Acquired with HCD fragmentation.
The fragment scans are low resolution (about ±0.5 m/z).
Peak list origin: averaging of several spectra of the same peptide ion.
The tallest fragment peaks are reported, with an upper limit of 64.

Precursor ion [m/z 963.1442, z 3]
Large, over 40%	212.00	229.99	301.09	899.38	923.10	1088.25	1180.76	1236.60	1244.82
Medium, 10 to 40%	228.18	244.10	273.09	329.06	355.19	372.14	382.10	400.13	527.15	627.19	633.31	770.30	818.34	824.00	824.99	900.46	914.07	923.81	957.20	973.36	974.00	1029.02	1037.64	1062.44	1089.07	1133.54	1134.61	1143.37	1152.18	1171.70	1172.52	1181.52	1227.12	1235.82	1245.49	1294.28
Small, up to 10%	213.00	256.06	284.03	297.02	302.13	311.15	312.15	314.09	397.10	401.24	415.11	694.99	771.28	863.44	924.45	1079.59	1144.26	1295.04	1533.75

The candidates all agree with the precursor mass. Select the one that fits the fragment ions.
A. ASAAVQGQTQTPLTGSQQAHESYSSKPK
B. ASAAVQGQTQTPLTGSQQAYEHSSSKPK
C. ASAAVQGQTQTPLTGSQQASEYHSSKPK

B
Matched b and y ions stand at 20 for A, 22 for B and 19 for C.

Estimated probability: 99%
Identified fragments: 244.10 = y(2)+ +PK, 372.14 = y(3)+ +K, 633.31 = y(6)+ +SSS, 770.30 = y(7)+ +H, 899.38 = y(8)+ +E, 1062.44 = y(9)+ +Y, 1133.54 = y(10)+ +A, 1533.75 = y(14)+, 818.34 = y(15)++ +T, 923.10 = y(17)++ +PL, 973.36 = y(18)++ +T, 1037.64 = y(19)++ +Q, 1088.25 = y(20)++ +T, 1152.18 = y(21)++ +Q, 1180.76 = y(22)++ +G, 1244.82 = y(23)++ +Q, 1294.28 = y(24)++ +V, 229.99 = b(3)+ +ASA, 301.09 = b(4)+ +A, 400.13 = b(5)+ +V, 355.19 = y(3)-NH3+, 212.00 = b(3)-H2O+, 382.10 = b(5)-H2O+, 924.45 = b(10)-H2O+, 273.09 = a(4)+, 1171.70 = b(23)++ or y(22)-H2O++, 957.20 = parent-H2O+++, 401.24 = b(5)+ isotope, 771.28 = y(7)+ isotope, 900.46 = y(8)+ isotope